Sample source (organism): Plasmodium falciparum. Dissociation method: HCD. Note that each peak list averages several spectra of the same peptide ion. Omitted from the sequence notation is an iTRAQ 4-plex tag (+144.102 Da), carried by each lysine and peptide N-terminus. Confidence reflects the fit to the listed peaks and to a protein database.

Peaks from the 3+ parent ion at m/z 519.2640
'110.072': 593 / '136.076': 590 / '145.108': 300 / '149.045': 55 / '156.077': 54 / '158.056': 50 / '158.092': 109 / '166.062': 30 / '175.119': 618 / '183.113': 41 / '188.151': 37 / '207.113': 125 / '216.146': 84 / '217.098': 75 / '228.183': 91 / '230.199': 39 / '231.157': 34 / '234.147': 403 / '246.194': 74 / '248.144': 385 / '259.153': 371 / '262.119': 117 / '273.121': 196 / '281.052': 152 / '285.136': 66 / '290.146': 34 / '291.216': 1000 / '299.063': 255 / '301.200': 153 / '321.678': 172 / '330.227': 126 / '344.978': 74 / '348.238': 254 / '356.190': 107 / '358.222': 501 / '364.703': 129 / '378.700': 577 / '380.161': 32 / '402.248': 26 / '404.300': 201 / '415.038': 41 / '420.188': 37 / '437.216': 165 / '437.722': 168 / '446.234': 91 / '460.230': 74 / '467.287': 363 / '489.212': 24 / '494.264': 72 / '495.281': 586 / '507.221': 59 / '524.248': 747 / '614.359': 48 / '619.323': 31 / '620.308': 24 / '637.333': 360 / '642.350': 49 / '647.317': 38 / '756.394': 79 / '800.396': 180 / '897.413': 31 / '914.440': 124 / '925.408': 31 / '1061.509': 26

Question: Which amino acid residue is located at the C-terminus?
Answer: Arginine (R).

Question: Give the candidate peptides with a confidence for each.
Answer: NVHFNYLSFDR
Posterior probability: 0.99
Could also be: none found

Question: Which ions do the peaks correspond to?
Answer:
- imm H, 110.072
- imm Y, 136.076
- cleaved tag, 145.108
- y1-NH3, 158.092
- y1, 175.119
- a1, 231.157
- b3++, 248.144
- b1, 259.153
- internal-FN, 262.119
- y2-NH3, 273.121
- internal-HF, 285.136
- y2, 290.146
- b4++, 321.678
- a2, 330.227
- b2, 358.222
- b5++, 378.700
- y3-NH3, 420.188
- y3, 437.216
- b6++, 460.230
- a3, 467.287
- b3, 495.281
- y4-NH3, 507.221
- y4, 524.248
- a4, 614.359
- y5-H2O, 619.323
- y5-NH3, 620.308
- y5, 637.333
- b4, 642.350
- b5, 756.394
- y6, 800.396
- y7-NH3, 897.413
- y7, 914.440
- y8, 1061.509

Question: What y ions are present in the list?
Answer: y1, y2, y3, y4, y5, y6, y7 and y8.